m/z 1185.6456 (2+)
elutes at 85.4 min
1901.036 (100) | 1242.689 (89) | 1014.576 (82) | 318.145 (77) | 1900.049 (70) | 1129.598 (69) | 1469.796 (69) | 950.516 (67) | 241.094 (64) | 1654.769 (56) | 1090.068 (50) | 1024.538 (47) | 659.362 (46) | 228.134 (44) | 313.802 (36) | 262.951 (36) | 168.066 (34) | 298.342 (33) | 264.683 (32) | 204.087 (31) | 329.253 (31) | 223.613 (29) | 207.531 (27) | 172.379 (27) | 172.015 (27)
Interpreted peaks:
mz,ion
1014.576,y9
1129.598,y10
1242.689,y11
1469.796,y13
1900.049,y17
950.516,y17^2
318.145,internal-PGY
Top hit: VLNGSPGYINILDGLNGWQLVK
Certainty: 0.60
Close rivals: other [0.40]
Neutral mass: 2369.277 Da

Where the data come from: Protease for the digest: trypsin. The technique used to fragment the peptides was HCD.